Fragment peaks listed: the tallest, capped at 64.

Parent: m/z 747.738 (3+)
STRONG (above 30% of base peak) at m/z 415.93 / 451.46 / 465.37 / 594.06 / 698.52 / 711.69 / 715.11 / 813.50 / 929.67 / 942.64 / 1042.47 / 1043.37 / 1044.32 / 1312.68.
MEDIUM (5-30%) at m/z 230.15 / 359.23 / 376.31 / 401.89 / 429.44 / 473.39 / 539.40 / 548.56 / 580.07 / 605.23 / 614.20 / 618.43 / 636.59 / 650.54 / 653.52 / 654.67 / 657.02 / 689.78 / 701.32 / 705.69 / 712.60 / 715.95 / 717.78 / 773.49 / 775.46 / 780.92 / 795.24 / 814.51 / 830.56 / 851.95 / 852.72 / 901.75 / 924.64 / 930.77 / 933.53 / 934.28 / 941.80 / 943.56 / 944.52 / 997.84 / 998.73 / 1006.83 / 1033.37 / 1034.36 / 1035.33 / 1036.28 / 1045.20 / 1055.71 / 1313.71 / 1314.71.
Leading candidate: (+229.16)-ENK(+229.16)VPC(+57.02)LEC(+57.02)NYK(+229.16) (confidence 0.99)
Modified residues: a TMT 6/10/11-plex tag on the N-terminus, a TMT 6/10/11-plex tag on K3, carbamidomethylation on C6, carbamidomethylation on C9 and a TMT 6/10/11-plex tag on K12 | Chemical formula: C89[13C]12H164N21[15N]3O28S2 | Explained intensity: 38% | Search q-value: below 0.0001 | From protein: Titin (Ttn, A2ASS6) | Location: 30679-30690 | Precursor neutral mass: 2240.192 Da
Interpreted peaks: 376.31 y1 | 415.93 b3++ | 465.37 b4++ | 473.39 b2 | 539.40 y2 | 594.06 b6++ | 650.54 b7++ | 653.52 y3 | 654.67 y3 13C | 657.02 y8++ | 715.11 b8++ | 795.24 b9++ | 813.50 y4 | 814.51 y4 13C | 830.56 b3 | 851.95 b10++ | 929.67 b4 | 930.77 b4 13C | 998.73 a5 | 1055.71 y6 | 1312.68 y8 | 1313.71 y8 13C

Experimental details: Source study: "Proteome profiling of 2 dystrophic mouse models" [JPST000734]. In terms of species, the sample is from Mus musculus. Conditions of this sample: strain: C57BL/6 background; material: tibialis anterior muscle; health: mixed: healthy and Duchenne muscular dystrophy models; time: 16 weeks of age; multiplexed genotypes: wild type, mdx, mdx52 (3 mice each). For digestion, trypsin was used. Run on Q Exactive, fragmented with CID. MS2 resolution: low (0.5 m/z tolerance).